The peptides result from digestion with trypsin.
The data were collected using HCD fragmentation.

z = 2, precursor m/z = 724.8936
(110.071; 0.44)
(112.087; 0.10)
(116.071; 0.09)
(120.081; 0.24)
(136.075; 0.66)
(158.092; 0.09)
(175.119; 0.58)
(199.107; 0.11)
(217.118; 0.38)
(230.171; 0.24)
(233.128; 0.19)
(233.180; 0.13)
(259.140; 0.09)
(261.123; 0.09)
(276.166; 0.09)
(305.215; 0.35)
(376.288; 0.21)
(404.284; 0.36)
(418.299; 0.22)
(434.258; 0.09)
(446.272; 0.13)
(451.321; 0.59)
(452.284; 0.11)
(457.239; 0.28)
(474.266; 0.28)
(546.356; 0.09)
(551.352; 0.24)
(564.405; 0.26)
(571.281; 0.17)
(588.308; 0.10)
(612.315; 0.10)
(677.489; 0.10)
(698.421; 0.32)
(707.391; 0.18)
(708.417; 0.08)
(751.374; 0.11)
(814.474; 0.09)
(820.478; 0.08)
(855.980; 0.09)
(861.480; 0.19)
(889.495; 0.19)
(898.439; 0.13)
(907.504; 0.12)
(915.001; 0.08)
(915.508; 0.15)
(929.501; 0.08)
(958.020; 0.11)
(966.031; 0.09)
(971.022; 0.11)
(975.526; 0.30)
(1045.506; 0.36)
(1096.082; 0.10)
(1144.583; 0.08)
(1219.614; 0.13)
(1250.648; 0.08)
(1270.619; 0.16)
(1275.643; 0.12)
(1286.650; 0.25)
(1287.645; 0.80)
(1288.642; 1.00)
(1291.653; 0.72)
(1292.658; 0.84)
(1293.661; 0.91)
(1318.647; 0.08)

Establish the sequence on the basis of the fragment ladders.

The uncharged mass of the precursor at m/z 724.8936 (2+) is 1447.773 Da.

y fragments, read from the C-terminus, starting with one water and one proton (19.018):
y1 175.119: +156.101 = R
y2 276.166: +101.047 = T
y4 474.266: +198.100 = maybe P + T; order not shown
y5 588.308: +114.042 = N
y6 751.374: +163.066 = Y
y7 898.439: +147.065 = F
y8 1045.506: +147.067 = F
Last y ion to MH+: 403.27 = V with the terminal +304.21

We read the b series from the N-terminus, starting from a proton (1.007):
b1 404.284: +403.277 = V with the terminal +304.21
b2 551.352: +147.068 = F
b3 698.421: +147.069 = F
b4 861.480: +163.059 = Y
b5 975.526: +114.046 = N

What the steps support is [TMTpro]-VFFYN(198.100 Da)TR; they leave the rest open.

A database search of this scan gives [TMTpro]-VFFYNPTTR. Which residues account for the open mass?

- PT: calculated 198.100, observed 198.100
Peptide mass: 1447.778 Da (calculated).

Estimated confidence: 0.99
Fragment matches: R-NH3 immonium 112.087, F immonium 120.081, Y immonium 136.075, y1-NH3 158.092, y1 175.119, y2-NH3 259.140, y2 276.166, intact tag 305.215, a1 376.288, b1 404.284, y4-NH3 457.239, y4 474.266, b2 551.352, y5-NH3 571.281, y5 588.308, b3 698.421, y6 751.374, b4 861.480, y7 898.439, b5 975.526, y8 1045.506